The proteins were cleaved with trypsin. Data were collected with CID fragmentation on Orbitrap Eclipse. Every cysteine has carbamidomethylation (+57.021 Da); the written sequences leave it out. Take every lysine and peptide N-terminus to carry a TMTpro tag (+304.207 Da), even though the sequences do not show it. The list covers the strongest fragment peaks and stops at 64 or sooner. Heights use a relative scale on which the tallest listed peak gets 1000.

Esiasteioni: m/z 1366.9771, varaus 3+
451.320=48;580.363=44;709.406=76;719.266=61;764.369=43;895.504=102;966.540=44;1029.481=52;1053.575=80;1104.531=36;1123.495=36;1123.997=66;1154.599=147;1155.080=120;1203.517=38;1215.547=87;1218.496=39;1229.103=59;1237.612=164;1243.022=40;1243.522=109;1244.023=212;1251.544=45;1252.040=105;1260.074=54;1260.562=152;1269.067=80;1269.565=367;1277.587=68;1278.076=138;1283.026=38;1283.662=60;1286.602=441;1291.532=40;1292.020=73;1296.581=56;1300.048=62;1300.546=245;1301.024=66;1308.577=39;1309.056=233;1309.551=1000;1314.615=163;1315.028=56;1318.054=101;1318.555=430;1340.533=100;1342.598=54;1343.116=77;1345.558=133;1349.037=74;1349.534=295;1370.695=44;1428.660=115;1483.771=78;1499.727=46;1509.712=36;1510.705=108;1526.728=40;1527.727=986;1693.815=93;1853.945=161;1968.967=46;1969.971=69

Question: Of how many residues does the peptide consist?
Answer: Number of residues: 31.

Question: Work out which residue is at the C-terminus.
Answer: That is lysine (K).

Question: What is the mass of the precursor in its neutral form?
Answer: 4097.909 Da, from (m/z − 1.00728) × 3.

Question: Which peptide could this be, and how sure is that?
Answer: HACNNQGEVNVPS(ph)PELDCPLLSETSASVEEK [very high]

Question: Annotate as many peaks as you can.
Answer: {"451.320": "y1", "580.363": "y2", "709.406": "y3", "719.266": "internal-PS(ph)PELD", "764.369": "b11++", "895.504": "y5", "966.540": "y6", "1029.481": "b6", "1053.575": "y7", "1123.495": "b17++", "1123.997": "b17++ isotope", "1203.517": "b18++", "1215.547": "b8", "1237.612": "y20-H3PO4++", "1243.022": "b19-H2O++", "1243.522": "b19-NH3++", "1244.023": "b19-NH3++ isotope", "1252.040": "b19++", "1283.662": "y9", "1286.602": "y20++", "1308.577": "b20++", "1314.615": "b9", "1370.695": "y10", "1428.660": "b10", "1483.771": "y11", "1499.727": "a11", "1509.712": "b11-H2O", "1510.705": "b11-NH3", "1526.728": "y25-H2O++", "1527.727": "b11", "1693.815": "b13-H3PO4", "1853.945": "y14", "1968.967": "y15", "1969.971": "y15 isotope"}

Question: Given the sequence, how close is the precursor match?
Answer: The theoretical value, m/z 1366.9809, yields a relative error of -2.8 ppm.

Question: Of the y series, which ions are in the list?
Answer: y1, y2, y3, y5, y6, y7, y9, y10, y11, y14, y15 and y20.

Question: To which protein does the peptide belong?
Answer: PHD finger protein 3 (Phf3, B2RQG2), residues 237 to 267.

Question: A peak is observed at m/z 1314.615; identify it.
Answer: The ion at m/z 1314.615 is b9, corresponding to the first 9 residues (HACNNQGEV), charge 1+.